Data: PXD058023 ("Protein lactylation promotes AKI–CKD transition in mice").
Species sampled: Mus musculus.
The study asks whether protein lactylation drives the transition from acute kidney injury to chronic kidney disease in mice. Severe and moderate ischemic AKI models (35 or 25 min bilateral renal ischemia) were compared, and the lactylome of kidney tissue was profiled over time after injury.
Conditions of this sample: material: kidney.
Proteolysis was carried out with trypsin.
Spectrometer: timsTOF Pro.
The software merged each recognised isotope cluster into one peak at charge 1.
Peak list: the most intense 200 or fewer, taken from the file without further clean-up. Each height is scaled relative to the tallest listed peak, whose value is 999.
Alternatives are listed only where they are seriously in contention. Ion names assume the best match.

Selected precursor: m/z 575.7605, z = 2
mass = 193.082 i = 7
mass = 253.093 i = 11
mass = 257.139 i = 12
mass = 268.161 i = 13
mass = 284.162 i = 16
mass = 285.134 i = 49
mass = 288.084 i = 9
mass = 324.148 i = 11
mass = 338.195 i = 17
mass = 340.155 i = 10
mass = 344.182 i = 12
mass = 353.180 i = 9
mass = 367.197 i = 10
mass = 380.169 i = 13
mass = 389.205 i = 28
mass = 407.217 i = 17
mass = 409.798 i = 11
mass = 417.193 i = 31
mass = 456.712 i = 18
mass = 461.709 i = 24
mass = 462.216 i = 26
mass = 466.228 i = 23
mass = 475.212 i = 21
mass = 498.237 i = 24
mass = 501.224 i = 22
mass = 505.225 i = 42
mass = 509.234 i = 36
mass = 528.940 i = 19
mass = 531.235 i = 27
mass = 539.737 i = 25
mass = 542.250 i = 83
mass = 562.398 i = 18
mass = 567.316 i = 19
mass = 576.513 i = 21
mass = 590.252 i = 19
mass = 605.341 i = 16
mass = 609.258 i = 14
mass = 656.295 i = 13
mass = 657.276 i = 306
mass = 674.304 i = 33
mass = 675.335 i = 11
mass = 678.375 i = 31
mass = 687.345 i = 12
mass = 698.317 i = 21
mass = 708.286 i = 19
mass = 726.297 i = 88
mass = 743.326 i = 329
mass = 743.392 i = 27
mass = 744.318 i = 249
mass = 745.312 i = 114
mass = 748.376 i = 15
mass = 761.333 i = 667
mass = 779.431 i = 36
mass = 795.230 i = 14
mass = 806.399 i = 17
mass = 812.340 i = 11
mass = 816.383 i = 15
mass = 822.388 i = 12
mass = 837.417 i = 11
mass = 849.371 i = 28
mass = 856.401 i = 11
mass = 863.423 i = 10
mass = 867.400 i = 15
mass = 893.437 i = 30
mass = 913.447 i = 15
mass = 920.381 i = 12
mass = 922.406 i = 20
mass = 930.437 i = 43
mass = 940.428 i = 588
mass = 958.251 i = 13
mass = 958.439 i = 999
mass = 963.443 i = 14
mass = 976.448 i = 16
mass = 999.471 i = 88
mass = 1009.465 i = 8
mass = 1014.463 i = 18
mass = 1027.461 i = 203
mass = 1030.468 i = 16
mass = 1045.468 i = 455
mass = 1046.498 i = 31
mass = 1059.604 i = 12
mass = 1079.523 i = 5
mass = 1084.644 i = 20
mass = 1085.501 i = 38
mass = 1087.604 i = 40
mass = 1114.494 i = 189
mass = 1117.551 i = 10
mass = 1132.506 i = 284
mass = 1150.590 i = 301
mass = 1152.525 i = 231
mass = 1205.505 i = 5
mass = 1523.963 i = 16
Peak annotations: b7 958.439, b7-H2O 940.428, b8 1045.468, b5 657.276, b6 744.318, b8-H2O 1027.461, b6-H2O 726.297, b4 542.250, b2 285.134, y3-H2O 389.205, y7-NH3 849.371, y3 407.217, a2 257.139, y2 193.082
Best candidate: HFWADSK(hib)SS [highly likely]
Molecular formula: C52H71N13O17
Theoretical neutral mass: 1149.5091 Da
Bonds covered: 6 of 8
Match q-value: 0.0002
Source protein: Cytochrome b5 type B (Cyb5b, Q9CQX2)
Residues: 138-146
Precursor neutral mass: 1149.506 Da